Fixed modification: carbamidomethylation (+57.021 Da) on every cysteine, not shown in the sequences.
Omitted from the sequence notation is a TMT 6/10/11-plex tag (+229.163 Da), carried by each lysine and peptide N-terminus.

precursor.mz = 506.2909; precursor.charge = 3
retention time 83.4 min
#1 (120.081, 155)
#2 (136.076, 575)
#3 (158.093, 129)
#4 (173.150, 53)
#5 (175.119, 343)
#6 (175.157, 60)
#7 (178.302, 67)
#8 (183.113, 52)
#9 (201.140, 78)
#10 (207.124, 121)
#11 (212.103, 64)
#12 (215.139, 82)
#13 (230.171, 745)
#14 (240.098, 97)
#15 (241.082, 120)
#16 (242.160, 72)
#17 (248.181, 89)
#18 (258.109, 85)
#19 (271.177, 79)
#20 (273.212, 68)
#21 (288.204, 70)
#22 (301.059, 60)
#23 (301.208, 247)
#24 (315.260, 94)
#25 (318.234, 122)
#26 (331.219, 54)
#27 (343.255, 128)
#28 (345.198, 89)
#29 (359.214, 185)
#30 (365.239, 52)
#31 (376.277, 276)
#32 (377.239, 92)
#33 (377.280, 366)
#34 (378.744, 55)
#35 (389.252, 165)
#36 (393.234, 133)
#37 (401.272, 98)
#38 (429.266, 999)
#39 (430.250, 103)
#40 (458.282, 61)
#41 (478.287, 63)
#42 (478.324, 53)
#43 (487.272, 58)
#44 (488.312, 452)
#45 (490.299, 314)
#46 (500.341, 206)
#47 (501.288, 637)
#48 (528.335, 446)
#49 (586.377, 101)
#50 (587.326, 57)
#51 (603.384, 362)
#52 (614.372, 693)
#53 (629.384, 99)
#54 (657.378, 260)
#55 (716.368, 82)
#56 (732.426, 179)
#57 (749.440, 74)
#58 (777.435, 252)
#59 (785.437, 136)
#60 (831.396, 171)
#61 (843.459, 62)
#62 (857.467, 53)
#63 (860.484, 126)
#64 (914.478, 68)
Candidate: AQVEQELTTLR (confidence 99%)
Formula: C62[13C]4H114N17[15N]O22
Calculated monoisotopic mass: 1515.8460 Da
Mass error: +3.2 ppm
Source protein: Plectin (Plec, Q9QXS1)
Species: Mus musculus
Neutral mass: 1515.851 Da
Order taken from the database: none
Peak assignments: 158.09 = y1-NH3; 175.12 = y1; 230.17 = whole tag; 271.18 = y2-NH3; 273.21 = a1; 288.20 = y2; 301.21 = b1; 389.25 = y3; 401.27 = a2; 429.27 = b2; 490.30 = y4; 500.34 = a3; 528.34 = b3; 603.38 = y5; 629.38 = a4; 657.38 = b4; 732.43 = y6; 785.44 = b5; 843.46 = y7-NH3; 860.48 = y7; 914.48 = b6

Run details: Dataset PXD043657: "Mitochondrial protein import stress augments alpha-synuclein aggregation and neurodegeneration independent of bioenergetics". Material from Mus musculus was analysed. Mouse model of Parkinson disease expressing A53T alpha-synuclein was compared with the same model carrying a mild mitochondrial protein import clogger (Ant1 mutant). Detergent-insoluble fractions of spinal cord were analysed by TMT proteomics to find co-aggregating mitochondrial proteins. Digestion: trypsin. The measurements were made on Orbitrap Fusion Lumos.